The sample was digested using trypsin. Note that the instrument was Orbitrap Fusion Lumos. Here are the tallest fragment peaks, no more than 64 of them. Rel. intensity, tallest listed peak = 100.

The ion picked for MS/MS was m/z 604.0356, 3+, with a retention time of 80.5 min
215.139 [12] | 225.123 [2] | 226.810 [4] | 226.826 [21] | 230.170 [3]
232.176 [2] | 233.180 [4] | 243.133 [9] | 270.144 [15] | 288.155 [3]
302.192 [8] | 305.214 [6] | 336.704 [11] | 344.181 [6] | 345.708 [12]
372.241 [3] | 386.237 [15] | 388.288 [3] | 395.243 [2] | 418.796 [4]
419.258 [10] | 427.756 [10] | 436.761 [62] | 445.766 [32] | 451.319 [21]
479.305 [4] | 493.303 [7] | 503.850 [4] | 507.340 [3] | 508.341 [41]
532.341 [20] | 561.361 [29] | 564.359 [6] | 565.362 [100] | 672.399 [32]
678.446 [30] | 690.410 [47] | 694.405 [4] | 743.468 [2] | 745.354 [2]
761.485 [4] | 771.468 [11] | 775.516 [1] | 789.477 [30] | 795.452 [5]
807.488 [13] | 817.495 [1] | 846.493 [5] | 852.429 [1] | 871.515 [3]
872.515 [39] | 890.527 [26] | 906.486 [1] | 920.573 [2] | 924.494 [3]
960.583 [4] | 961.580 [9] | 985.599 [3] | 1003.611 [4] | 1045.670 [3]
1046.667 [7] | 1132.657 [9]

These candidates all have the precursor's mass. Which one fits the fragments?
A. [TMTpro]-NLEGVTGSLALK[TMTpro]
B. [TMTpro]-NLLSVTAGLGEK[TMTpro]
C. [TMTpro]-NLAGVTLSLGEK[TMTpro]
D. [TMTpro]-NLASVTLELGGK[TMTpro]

D, namely [TMTpro]-NLASVTLELGGK[TMTpro]. The number of matched b and y ions is 3 for A, 5 for B, 3 for C and 13 for D.

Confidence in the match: secure, 99%
Annotation: 215.14 = internal TL, 225.12 = internal LE-H2O, 243.13 = internal LE, 270.14 = internal SVT-H2O, 288.16 = internal SVT, 305.21 = cleaved tag, 344.18 = internal TLE, 395.24 = y5-H2O++, 419.26 = b1, 451.32 = y1, 508.34 = y2, 532.34 = b2, 565.36 = y3, 672.40 = b4-H2O, 678.45 = y4, 690.41 = b4, 761.49 = a5, 771.47 = b5-H2O, 789.48 = b5, 807.49 = y5, 872.52 = b6-H2O, 890.53 = b6, 920.57 = y6, 985.60 = b7-H2O, 1003.61 = b7, 1132.66 = b8